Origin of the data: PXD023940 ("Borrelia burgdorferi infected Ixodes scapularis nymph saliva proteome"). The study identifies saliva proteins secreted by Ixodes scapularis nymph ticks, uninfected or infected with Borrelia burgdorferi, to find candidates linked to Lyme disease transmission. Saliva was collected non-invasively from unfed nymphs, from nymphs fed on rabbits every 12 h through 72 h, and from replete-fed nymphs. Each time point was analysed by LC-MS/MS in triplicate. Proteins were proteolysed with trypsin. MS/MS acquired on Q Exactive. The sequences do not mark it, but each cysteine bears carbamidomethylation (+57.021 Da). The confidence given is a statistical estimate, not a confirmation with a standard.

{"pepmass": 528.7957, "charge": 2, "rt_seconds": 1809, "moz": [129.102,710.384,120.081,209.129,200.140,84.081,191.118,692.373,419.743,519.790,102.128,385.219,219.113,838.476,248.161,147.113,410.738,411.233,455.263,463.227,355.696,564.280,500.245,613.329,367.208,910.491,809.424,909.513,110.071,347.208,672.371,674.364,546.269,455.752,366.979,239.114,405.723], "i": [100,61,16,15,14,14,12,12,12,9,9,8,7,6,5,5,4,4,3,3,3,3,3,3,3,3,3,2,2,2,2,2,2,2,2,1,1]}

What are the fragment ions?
[(147.11, "y1"), (248.16, "y2"), (385.22, "y3"), (500.25, "y4"), (613.33, "y5"), (710.38, "y6"), (355.70, "y6^2+"), (838.48, "y7"), (419.74, "y7^2+"), (909.51, "y8"), (455.26, "y8^2+"), (219.11, "b2"), (347.21, "b3"), (672.37, "b6"), (809.42, "b7"), (129.10, "y1-H2O"), (367.21, "y3-H2O"), (692.37, "y6-H2O"), (410.74, "y7-H2O^2+"), (411.23, "y7-NH3^2+"), (191.12, "a2"), (519.79, "prec-H2O^2+"), (200.14, "internal AK"), (239.11, "internal HT"), (463.23, "internal PLDH"), (564.28, "internal PLDHT"), (84.08, "Imm-K-NH3"), (110.07, "Imm-H"), (120.08, "Imm-F")]

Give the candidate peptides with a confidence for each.
FAKPLDHTK
Reliability: 99%

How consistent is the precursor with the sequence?
The deviation from the calculated m/z of 528.7955 is +0.4 ppm.

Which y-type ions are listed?
y1, y2, y3, y4, y5, y6, y7 and y8.

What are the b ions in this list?
b2, b3, b6 and b7.